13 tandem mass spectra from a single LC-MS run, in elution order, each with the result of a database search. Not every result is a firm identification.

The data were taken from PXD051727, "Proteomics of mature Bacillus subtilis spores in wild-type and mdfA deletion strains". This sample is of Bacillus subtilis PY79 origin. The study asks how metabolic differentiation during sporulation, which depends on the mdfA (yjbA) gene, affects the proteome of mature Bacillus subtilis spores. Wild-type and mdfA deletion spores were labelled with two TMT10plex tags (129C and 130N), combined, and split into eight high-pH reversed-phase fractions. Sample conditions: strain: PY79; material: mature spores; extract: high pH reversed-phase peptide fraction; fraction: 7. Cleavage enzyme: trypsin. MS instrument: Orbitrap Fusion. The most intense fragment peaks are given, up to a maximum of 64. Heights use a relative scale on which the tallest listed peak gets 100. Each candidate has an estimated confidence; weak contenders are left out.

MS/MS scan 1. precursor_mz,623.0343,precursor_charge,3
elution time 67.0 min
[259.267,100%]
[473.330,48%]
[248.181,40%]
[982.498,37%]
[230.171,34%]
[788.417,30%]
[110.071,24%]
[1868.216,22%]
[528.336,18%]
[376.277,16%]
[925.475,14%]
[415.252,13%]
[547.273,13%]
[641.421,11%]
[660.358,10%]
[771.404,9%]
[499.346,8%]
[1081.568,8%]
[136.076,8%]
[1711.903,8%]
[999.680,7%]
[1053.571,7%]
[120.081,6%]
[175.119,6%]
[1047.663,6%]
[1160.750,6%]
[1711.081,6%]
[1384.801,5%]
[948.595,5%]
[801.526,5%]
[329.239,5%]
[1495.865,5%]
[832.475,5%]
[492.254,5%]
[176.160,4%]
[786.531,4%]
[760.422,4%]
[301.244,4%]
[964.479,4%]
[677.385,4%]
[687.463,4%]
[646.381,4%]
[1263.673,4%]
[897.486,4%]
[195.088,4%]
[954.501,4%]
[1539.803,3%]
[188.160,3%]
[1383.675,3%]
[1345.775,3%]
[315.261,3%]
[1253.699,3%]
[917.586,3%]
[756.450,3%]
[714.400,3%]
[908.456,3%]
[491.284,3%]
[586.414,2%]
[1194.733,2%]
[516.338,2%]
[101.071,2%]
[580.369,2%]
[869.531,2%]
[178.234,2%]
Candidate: [TMT6plex]-W[Oxidation]DLQHGVVTIPK[TMT6plex]
How sure: 0.75
Alternatives: nothing close
Precursor neutral mass: 1866.081 Da
Explained peaks:
ion	m/z
y1 +K[TMT6plex]	376.277
y2 +P	473.330
y3 +I	586.414
y4 +T	687.463
y5 +V	786.531
b2 +[TMT6plex]-W[Oxidation]D	547.273
b3 +L	660.358
b4 +Q	788.417
b5 +H	925.475
b6 +G	982.498
b7 +V	1081.568
b5-17	908.456
b6-18	964.479
b9-18	1263.673
a4	760.422
a5	897.486
a6	954.501
a7	1053.571
Q immonium	101.071
H immonium	110.071
intact tag	230.171

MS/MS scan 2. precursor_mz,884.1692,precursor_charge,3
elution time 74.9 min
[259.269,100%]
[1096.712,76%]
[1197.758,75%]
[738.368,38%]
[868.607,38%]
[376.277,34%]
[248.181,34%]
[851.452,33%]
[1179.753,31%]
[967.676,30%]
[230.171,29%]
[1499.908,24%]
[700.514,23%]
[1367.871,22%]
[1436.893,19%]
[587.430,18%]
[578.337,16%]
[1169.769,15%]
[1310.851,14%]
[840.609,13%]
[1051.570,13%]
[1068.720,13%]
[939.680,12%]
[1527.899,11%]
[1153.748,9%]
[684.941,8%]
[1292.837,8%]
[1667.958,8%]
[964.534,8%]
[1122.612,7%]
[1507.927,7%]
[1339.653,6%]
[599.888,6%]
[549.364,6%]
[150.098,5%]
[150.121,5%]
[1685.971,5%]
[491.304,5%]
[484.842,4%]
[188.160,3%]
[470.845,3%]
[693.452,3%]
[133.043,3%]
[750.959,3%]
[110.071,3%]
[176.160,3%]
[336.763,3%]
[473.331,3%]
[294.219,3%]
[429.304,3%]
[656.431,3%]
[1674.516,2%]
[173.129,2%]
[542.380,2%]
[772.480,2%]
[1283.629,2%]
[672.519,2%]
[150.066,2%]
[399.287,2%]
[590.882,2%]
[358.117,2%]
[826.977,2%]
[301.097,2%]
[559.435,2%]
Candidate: [TMT6plex]-K[TMT6plex]LPAVETLGC[Carbamidomethyl]ASIIC[Carbamidomethyl]SDK[TMT6plex] isolated at M+1
How sure: 0.99
Alternatives: nothing close
Formula: C107[13C]12H204N25[15N]3O34S2; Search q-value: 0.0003; Precursor neutral mass: 2649.486 Da (M+1 peak)
Explained peaks:
ion	m/z
y1 +K[TMT6plex]	376.277
y2 +D	491.304
y3 +S	578.337
y4 +C[Carbamidomethyl]	738.368
y5 +I	851.452
y6 +I	964.534
y7 +S	1051.570
y8 +A	1122.612
y10 +GC[Carbamidomethyl]	1339.653
b1 +[TMT6plex]-K[TMT6plex]	587.430
b1^2	294.219
b2 +L	700.514
b3^2 +P	399.287
b4 +A	868.607
b5 +V	967.676
b6 +E	1096.712
b7 +T	1197.758
b8 +L	1310.851
b9 +G	1367.871
b10 +C[Carbamidomethyl]	1527.899
b12 +AS	1685.971
b7-18	1179.753
b8-18	1292.837
b12-18	1667.958
a1	559.435
a2	672.519
a4	840.609
a5	939.680
a6	1068.720
a7	1169.769
a10	1499.908
C(cam) immonium	133.043
intact tag	230.171

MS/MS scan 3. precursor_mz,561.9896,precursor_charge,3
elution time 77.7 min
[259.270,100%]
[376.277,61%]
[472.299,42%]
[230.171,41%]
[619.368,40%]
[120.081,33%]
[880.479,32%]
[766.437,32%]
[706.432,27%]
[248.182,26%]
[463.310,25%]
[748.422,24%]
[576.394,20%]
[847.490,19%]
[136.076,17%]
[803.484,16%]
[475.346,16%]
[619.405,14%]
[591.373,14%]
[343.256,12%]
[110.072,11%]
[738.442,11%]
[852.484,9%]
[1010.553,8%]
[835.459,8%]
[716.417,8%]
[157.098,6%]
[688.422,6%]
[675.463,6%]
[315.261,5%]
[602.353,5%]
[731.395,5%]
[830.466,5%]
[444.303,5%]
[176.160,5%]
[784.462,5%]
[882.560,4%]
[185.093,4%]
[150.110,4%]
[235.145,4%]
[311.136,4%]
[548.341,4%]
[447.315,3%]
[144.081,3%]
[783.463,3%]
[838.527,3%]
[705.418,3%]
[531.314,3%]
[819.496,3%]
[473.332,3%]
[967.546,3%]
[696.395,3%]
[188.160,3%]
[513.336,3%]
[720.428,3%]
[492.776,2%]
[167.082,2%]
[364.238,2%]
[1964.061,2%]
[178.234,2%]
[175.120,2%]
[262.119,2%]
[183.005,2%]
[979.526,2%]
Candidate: [TMT6plex]-LEFFNPSGSVK[TMT6plex] isolated at M+1
How sure: 0.99
Alternatives: nothing close
Formula: C73[13C]8H125N15[15N]2O21; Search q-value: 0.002; Precursor neutral mass: 1682.947 Da (M+1 peak)
Explained peaks:
ion	m/z
y1 +K[TMT6plex]	376.277
y2 +V	475.346
y4 +GS	619.405
y5 +S	706.432
y6 +P	803.484
b1 +[TMT6plex]-L	343.256
b2 +E	472.299
b3 +F	619.368
b4 +F	766.437
b5 +N	880.479
y5-18	688.422
b4-18	748.422
a1	315.261
a2	444.303
a3	591.373
a4	738.442
a5	852.484
internal PS-28	157.098
internal PS-18	167.082
internal PS	185.093
internal FN	262.119
F immonium	120.081
intact tag	230.171

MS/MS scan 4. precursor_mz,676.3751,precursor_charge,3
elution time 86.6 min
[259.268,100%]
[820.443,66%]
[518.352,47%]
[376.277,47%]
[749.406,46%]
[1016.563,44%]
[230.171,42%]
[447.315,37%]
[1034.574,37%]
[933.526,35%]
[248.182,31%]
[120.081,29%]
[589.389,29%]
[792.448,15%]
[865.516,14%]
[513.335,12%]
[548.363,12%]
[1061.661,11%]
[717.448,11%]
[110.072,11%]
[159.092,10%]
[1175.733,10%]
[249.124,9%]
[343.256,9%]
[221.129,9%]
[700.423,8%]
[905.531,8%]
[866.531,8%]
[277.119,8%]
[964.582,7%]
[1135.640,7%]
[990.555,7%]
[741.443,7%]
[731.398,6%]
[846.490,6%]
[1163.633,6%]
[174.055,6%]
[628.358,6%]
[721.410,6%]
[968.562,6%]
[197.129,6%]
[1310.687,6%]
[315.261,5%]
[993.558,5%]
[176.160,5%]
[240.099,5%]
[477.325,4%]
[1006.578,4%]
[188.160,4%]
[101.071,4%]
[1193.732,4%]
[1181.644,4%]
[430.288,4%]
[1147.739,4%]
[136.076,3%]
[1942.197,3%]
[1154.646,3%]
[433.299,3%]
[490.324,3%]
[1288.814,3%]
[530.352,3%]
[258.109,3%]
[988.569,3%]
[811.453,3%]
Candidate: [TMT6plex]-LSTW[Dioxidation]ALTFEQAAAK[TMT6plex]
How sure: 0.85
Alternatives: nothing close
Formula: C87[13C]8H149N19[15N]2O27; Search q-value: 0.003; Precursor neutral mass: 2026.103 Da
Explained peaks:
ion	m/z
y1 +K[TMT6plex]	376.277
y2 +A	447.315
y3 +A	518.352
y4 +A	589.389
y5 +Q	717.448
y6 +E	846.490
y7 +F	993.558
b1 +[TMT6plex]-L	343.256
b2 +S	430.288
b4 +TW[Dioxidation]	749.406
b5 +A	820.443
b6 +L	933.526
b7 +T	1034.574
b8 +F	1181.644
b9 +E	1310.687
y5-17	700.423
b4-18	731.398
b7-18	1016.563
b8-18	1163.633
a1	315.261
a4	721.410
a5	792.448
a6	905.531
a7	1006.578
internal TF-28	221.129
internal EQ-18	240.099
internal TF	249.124
internal EQ	258.109
internal FE	277.119
Q immonium	101.071
F immonium	120.081
W immonium	159.092
intact tag	230.171

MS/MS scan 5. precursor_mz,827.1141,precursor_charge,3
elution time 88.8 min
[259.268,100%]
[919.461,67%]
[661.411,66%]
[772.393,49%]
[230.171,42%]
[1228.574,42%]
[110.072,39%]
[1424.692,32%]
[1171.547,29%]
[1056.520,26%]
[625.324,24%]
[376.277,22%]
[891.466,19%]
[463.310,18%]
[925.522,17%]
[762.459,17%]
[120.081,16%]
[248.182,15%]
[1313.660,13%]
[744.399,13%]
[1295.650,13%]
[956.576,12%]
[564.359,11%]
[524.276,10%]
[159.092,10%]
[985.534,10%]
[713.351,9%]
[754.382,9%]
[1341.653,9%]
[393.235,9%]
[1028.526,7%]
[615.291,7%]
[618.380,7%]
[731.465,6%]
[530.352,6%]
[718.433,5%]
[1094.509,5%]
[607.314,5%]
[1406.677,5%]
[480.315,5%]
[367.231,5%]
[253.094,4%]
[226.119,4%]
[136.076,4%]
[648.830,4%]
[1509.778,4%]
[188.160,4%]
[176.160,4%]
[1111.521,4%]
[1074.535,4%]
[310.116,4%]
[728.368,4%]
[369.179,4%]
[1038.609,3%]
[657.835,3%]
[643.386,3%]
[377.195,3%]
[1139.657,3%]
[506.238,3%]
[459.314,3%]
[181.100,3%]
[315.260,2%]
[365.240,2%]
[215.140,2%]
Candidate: [TMT6plex]-ISSADSM[Dioxidation]ASLWIPQLGGQK[TMT6plex]
How sure: 0.40
Alternatives: nothing close
Precursor neutral mass: 2478.320 Da
Explained peaks:
ion	m/z
y1 +K[TMT6plex]	376.277
y4 +GGQ	618.380
y5 +L	731.465
y7 +PQ	956.576
b9	1111.521
a1	315.260
W immonium	159.092
intact tag	230.171

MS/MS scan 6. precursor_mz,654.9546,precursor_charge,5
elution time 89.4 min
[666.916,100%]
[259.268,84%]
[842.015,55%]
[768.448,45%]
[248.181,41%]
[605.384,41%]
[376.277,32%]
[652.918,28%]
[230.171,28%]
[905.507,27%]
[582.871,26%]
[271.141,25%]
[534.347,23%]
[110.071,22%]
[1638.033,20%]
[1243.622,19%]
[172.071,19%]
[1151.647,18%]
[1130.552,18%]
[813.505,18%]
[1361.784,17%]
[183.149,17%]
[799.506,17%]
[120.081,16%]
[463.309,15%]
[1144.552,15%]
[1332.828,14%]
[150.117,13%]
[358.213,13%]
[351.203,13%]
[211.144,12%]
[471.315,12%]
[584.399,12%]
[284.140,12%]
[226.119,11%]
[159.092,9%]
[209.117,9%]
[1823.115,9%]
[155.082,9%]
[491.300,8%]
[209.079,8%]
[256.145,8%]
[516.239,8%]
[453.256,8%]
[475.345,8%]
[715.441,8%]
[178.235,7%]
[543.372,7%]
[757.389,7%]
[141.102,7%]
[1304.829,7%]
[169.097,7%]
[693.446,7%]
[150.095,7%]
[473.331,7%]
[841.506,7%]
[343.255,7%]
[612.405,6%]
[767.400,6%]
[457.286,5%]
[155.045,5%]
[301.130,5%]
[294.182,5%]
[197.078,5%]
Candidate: [TMT6plex]-GNVIN[Deamidated]M[Oxidation]SSVHEVIPWPLFVHYAASK[TMT6plex]
How sure: 0.40
Alternatives: [TMT6plex]-GN[Deamidated]VINM[Oxidation]SSVHEVIPWPLFVHYAASK[TMT6plex] (0.40); [TMT6plex]-GNVINM[Oxidation]SSVHEVIPWPLFVHYAASK[TMT6plex] isolated at M+1 (0.05)
Precursor neutral mass: 3269.737 Da
Explained peaks (best match):
ion	m/z
y1 +K[TMT6plex]	376.277
y2 +S	463.309
y3 +A	534.347
y4 +A	605.384
y5 +Y	768.448
y6 +H	905.507
y6^2	453.256
y8 +FV	1151.647
y10 +PL	1361.784
b12^2	757.389
internal PLF	358.213
internal PLFV	457.286
H immonium	110.071
F immonium	120.081
W immonium	159.092
intact tag	230.171

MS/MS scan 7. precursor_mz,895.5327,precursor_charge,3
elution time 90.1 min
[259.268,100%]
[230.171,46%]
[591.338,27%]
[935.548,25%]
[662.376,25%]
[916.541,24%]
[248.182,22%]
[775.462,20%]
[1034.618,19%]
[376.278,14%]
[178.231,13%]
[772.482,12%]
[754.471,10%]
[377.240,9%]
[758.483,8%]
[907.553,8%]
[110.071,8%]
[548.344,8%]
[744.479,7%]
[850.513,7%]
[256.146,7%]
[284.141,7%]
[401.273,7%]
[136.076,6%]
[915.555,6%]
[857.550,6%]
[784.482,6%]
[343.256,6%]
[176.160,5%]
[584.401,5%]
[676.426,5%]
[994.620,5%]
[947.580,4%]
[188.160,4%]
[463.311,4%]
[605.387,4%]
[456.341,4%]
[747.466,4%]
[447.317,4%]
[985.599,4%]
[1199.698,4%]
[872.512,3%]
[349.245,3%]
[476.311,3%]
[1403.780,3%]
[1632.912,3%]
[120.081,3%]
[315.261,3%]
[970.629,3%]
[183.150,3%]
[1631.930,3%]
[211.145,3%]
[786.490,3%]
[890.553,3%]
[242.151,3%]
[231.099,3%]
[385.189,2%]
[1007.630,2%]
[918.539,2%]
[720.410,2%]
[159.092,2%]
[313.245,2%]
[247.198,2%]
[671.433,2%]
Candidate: [TMT6plex]-FVDALPIPDTLK[TMT6plex]PVQ[Deamidated]QSK[TMT6plex]
How sure: 0.50
Alternatives: [TMT6plex]-FVDALPIPDTLK[TMT6plex]PVQQ[Deamidated]SK[TMT6plex] (0.45)
Precursor neutral mass: 2683.576 Da
Explained peaks (best match):
ion	m/z
y1 +K[TMT6plex]	376.278
y2 +S	463.311
y4 +Q[Deamidated]Q	720.410
y6 +PV	916.541
y11^2	850.513
b1 +[TMT6plex]-F	377.240
b2 +V	476.311
b3 +D	591.338
b4 +A	662.376
b5 +L	775.462
b6 +P	872.512
b7 +I	985.599
a1	349.245
a5	747.466
internal PDTLK[TMT6plex]	784.482
F immonium	120.081
intact tag	230.171

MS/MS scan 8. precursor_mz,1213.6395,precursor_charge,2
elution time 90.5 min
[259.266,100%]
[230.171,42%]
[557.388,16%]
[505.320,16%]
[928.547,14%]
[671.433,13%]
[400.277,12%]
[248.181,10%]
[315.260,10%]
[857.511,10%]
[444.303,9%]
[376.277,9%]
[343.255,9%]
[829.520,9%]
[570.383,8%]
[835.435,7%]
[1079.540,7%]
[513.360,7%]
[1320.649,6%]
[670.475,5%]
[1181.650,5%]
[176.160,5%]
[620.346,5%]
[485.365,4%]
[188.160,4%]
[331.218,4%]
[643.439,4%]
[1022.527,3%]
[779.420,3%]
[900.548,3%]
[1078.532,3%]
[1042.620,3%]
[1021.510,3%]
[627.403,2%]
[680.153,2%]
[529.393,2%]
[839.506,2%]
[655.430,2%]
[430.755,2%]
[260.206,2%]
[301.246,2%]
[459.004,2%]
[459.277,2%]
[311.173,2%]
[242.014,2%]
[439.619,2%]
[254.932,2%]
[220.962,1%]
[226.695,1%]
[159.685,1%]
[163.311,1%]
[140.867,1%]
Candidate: [TMT6plex]-IGLGTWAIGGTM[Oxidation]WGGTDEK[TMT6plex] isolated at M+2
How sure: 0.98
Alternatives: nothing close
Formula: C103[13C]8H172N24[15N]2O32S; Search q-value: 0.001; Precursor neutral mass: 2425.264 Da (M+2 peak)
Explained peaks:
ion	m/z
y1 +K[TMT6plex]	376.277
y2 +E	505.320
y3 +D	620.346
y6 +GGT	835.435
y7 +W	1021.510
b1 +[TMT6plex]-I	343.255
b2 +G	400.277
b3 +L	513.360
b4 +G	570.383
b5 +T	671.433
b6 +W	857.511
b7 +A	928.547
b6-18	839.506
a1	315.260
a3	485.365
a5	643.439
a6	829.520
a7	900.548
intact tag	230.171

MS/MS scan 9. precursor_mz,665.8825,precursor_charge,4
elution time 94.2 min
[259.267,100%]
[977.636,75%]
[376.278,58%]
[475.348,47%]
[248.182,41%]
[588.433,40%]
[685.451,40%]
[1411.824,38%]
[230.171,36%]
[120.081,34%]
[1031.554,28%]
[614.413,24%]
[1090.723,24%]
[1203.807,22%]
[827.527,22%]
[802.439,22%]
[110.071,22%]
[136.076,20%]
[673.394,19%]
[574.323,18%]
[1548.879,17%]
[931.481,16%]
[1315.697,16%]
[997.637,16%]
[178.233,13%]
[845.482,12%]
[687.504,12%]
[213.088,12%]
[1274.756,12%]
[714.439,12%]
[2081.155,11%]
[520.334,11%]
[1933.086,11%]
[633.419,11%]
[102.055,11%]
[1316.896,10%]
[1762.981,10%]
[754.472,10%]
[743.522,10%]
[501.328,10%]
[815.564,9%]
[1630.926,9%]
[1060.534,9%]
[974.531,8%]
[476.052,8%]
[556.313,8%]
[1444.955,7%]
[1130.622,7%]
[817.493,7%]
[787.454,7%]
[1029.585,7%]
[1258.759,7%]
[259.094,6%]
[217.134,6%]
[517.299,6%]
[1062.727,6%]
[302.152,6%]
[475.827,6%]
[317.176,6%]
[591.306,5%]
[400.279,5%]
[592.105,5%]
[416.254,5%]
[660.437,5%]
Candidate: [TMT6plex]-AVTLAC[Carbamidomethyl]EGVNAGIGGPFGAVIVK[TMT6plex] isolated at M+2
How sure: 0.98
Alternatives: nothing close
Formula: C114[13C]8H202N28[15N]2O33S; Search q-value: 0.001; Precursor neutral mass: 2659.501 Da (M+2 peak)
Explained peaks:
ion	m/z
y1 +K[TMT6plex]	376.278
y2 +V	475.348
y3 +I	588.433
y4 +V	687.504
y6 +GA	815.564
b2 +[TMT6plex]-AV	400.279
b3 +T	501.328
b4 +L	614.413
b5 +A	685.451
b6 +C[Carbamidomethyl]	845.482
b7 +E	974.531
b8 +G	1031.554
b9 +V	1130.622
b11 +NA	1315.697
a6	817.493
internal GPF	302.152
E immonium	102.055
F immonium	120.081
intact tag	230.171

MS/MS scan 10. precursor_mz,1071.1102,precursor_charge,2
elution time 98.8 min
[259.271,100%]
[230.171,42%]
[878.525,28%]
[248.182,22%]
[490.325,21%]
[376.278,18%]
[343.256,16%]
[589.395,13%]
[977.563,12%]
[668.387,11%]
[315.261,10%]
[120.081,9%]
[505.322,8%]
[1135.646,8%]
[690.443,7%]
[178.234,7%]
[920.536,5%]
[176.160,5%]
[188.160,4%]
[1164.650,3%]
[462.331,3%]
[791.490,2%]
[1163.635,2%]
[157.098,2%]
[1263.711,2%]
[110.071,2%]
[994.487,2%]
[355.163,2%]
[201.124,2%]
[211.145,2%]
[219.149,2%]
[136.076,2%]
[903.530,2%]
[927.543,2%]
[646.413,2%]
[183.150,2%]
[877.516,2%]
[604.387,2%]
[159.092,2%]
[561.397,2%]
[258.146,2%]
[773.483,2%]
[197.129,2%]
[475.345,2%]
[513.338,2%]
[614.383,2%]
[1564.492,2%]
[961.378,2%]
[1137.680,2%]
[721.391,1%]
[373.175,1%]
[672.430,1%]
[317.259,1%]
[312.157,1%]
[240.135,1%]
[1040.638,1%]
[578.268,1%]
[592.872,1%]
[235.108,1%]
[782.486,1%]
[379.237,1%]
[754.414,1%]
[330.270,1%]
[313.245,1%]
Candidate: [TMT6plex]-IFVTTEGWVPIYEK[TMT6plex] isolated at M+1
How sure: 0.99
Alternatives: nothing close
Formula: C98[13C]8H160N18[15N]2O26; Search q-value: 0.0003; Precursor neutral mass: 2140.206 Da (M+1 peak)
Explained peaks:
ion	m/z
y1 +K[TMT6plex]	376.278
y2 +E	505.322
y3 +Y	668.387
y5 +PI	878.525
b1 +[TMT6plex]-I	343.256
b2 +F	490.325
b3 +V	589.395
b4 +T	690.443
b5 +T	791.490
b6 +E	920.536
b7 +G	977.563
b8 +W	1163.635
b4-18	672.430
b5-18	773.483
a1	315.261
a2	462.331
a3	561.397
a8	1135.646
internal PI-28	183.150
internal VP	197.129
internal VT	201.124
internal PI	211.145
F immonium	120.081
Y immonium	136.076
W immonium	159.092
intact tag	230.171

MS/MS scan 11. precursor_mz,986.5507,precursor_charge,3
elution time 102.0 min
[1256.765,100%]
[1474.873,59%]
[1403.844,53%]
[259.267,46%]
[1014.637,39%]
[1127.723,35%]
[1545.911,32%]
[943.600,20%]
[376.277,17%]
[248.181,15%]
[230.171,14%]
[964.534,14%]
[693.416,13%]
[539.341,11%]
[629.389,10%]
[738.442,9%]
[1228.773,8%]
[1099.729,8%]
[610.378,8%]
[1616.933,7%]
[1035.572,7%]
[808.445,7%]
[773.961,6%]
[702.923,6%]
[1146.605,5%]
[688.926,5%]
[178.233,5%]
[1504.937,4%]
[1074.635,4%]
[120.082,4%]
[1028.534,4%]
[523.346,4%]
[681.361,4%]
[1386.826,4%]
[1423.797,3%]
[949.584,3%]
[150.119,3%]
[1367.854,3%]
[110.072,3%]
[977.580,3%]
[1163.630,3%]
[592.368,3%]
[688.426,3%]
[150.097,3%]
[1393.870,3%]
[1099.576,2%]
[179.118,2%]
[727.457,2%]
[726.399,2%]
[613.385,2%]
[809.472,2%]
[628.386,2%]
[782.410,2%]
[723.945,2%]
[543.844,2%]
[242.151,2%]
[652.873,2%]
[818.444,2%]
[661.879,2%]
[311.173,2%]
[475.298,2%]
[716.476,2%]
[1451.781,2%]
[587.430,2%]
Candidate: [TMT6plex]-K[TMT6plex]EINALEFAAALQAGVDM[Oxidation]AYK[TMT6plex] isolated at M+1
How sure: 0.95
Alternatives: nothing close
Formula: C125[13C]12H221N28[15N]3O38S; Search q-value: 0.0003; Precursor neutral mass: 2956.630 Da (M+1 peak)
Explained peaks:
ion	m/z
y1 +K[TMT6plex]	376.277
y2 +Y	539.341
y3 +A	610.378
y7	1028.534
y8 +A	1099.576
b1 +[TMT6plex]-K[TMT6plex]	587.430
b2 +E	716.476
b4 +IN	943.600
b5 +A	1014.637
b6 +L	1127.723
b7 +E	1256.765
b8 +F	1403.844
b9 +A	1474.873
b10 +A	1545.911
b11 +A	1616.933
y3-18	592.368
y5-64	808.445
y7-64	964.534
y8-64	1035.572
y9-64	1163.630
b8-18^2	693.416
a6	1099.729
a7	1228.773
internal LQ	242.151
F immonium	120.082
intact tag	230.171

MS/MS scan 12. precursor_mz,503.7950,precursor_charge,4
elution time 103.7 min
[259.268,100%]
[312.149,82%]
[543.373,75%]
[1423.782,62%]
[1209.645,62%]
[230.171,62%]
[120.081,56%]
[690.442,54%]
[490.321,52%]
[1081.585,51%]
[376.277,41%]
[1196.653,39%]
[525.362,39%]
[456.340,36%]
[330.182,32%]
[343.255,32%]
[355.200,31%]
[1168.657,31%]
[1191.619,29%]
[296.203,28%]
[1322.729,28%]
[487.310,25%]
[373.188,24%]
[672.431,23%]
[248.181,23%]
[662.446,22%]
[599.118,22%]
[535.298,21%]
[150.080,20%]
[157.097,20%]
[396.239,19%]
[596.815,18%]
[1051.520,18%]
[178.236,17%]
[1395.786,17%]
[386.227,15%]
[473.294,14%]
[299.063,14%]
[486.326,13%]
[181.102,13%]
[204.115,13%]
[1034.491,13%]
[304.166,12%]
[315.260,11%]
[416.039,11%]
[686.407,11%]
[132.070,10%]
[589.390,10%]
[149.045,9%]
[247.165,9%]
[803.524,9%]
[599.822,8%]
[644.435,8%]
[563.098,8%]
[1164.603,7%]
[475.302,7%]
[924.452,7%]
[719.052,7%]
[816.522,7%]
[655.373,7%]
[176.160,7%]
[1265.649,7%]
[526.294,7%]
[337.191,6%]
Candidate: [TMT6plex]-LISFLQNELNVNK[TMT6plex] and a sodium ion in place of a proton (+21.982 Da), position not fixed by the fragments
How sure: 0.90
Alternatives: nothing close
Precursor neutral mass: 2011.151 Da
Explained peaks:
ion	m/z
y1 +K[TMT6plex]	376.277
y2 +N	490.321
y3 +V	589.390
y5 +LN	816.522
y7 +NE[Cation:Na]	1081.585
y8 +Q	1209.645
y9 +L	1322.729
b1 +[TMT6plex]-L	343.255
b2 +I	456.340
b3 +S	543.373
b4 +F	690.442
b5 +L	803.524
b8 +QNE[Cation:Na]	1196.653
b10 +LN	1423.782
y2-17	473.294
y4-17	686.407
y8-17^2	596.815
b3-18	525.362
b4-18	672.431
a1	315.260
a4	662.446
a8	1168.657
a10	1395.786
F immonium	120.081
intact tag	230.171

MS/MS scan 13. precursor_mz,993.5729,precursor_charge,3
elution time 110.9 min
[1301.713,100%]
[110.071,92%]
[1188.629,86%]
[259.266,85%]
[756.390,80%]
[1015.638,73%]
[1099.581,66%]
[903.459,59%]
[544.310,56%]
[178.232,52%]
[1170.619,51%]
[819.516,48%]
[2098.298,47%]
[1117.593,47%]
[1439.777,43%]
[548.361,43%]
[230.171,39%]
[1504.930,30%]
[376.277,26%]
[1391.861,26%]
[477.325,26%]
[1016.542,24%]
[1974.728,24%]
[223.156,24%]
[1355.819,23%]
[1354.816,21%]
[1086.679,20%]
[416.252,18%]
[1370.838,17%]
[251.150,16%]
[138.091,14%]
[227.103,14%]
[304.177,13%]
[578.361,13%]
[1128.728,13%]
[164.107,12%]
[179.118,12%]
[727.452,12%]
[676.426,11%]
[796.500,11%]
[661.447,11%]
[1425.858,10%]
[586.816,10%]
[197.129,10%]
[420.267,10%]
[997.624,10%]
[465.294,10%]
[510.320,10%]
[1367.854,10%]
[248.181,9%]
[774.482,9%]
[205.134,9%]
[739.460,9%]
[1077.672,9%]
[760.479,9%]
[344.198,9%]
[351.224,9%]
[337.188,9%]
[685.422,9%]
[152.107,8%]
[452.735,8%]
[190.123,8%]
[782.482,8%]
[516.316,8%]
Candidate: [TMT6plex]-WQPDFITALHIAPELPVGTIATK[TMT6plex] isolated at M+2
How sure: 0.99
Alternatives: nothing close
Formula: C135[13C]8H224N30[15N]2O36; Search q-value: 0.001; Precursor neutral mass: 2977.697 Da (M+2 peak)
Explained peaks:
ion	m/z
y1 +K[TMT6plex]	376.277
y2 +T	477.325
y3 +A	548.361
y4 +I	661.447
y6 +GT	819.516
y8 +PV	1015.638
y9 +L	1128.728
y11 +PE	1354.816
y12 +A	1425.858
b1 +[TMT6plex]-W	416.252
b2 +Q	544.310
b4 +PD	756.390
b5 +F	903.459
b6 +I	1016.542
b7 +T	1117.593
b8 +A	1188.629
b9 +L	1301.713
y8-18	997.624
b7-18	1099.581
b8-18	1170.619
a2	516.316
internal PV	197.129
internal LH-28	223.156
internal PE	227.103
internal LH	251.150
H immonium	110.071
intact tag	230.171
y11 iso1	1355.819